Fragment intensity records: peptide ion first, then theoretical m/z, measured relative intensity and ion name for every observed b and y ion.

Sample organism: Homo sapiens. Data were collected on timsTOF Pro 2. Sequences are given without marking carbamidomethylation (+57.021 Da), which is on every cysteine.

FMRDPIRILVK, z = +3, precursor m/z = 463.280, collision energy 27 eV
246.181=1484 = y2
275.626=1251 = b4²⁺
359.265=742 = y3
371.271=317 = y6²⁺
380.694=92 = b6²⁺
419.797=3078 = y7²⁺
435.217=751 = b3
458.745=3745 = b7²⁺
472.349=851 = y4
477.311=1051 = y8²⁺
515.287=4052 = b8²⁺
550.244=9999 = b4
555.361=692 = y9²⁺
571.829=4487 = b9²⁺
620.882=592 = y10²⁺
621.363=2793 = b10²⁺
628.450=934 = y5
647.297=467 = b5
741.535=1260 = y6
760.381=1376 = b6
838.587=626 = y7
953.614=350 = y8
1142.650=759 = b9

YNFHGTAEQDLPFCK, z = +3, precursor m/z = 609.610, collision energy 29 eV
276.136=9296 = y4²⁺
278.114=1467 = b2
307.143=3332 = y2
332.678=4924 = y5²⁺
454.212=2202 = y3
454.221=4250 = y7²⁺
460.698=5566 = b8²⁺
524.728=3454 = b9²⁺
551.265=9999 = y4
554.261=2110 = y9²⁺
562.241=2110 = b4
582.241=6879 = b10²⁺
604.784=5961 = y10²⁺
619.262=2202 = b5
638.783=2966 = b11²⁺
664.349=5781 = y5
687.310=3974 = b12²⁺
701.825=398 = y12²⁺
720.310=1560 = b6
775.359=3945 = y13²⁺
779.376=3149 = y6
791.347=3027 = b7
832.380=4433 = y14²⁺
907.434=3884 = y7
920.390=3181 = b8
1036.477=3547 = y8
1048.448=734 = b9
1107.514=2507 = y9
1163.475=2629 = b10
1265.583=612 = y11
1276.559=1865 = b11

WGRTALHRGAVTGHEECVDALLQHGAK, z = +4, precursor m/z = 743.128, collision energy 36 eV
540.289=4914 = y5
606.314=4575 = y11²⁺
653.373=6381 = y6
653.860=3784 = b12²⁺
670.835=7626 = y12²⁺
682.371=7172 = b13²⁺
735.356=4914 = y13²⁺
766.457=2768 = y7
837.494=9999 = y8
952.521=3842 = y9
959.958=2541 = b17²⁺
1102.524=4406 = b20²⁺
1211.620=3899 = y11

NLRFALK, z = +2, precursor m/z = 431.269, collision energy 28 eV
531.304=5244 = b4
602.341=1463 = b5
634.404=3049 = y5
715.425=6767 = b6
747.488=9999 = y6

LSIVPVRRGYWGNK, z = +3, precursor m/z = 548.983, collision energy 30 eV
201.123=210 = b2
261.156=377 = y2
314.207=278 = b3
318.177=345 = y3
413.276=494 = b4
440.725=352 = y7²⁺
461.303=290 = b8²⁺
504.257=236 = y4
518.775=455 = y8²⁺
568.310=194 = y9²⁺
571.346=177 = b10²⁺
609.397=294 = b6
616.836=1103 = y10²⁺
664.385=429 = b11²⁺
666.370=1891 = y11²⁺
667.320=268 = y5
692.896=787 = b12²⁺
722.912=5258 = y12²⁺
724.341=219 = y6
749.917=2036 = b13²⁺
766.428=9999 = y13²⁺
880.442=377 = y7
921.599=123 = b8
1036.544=420 = y8
1232.665=61 = y10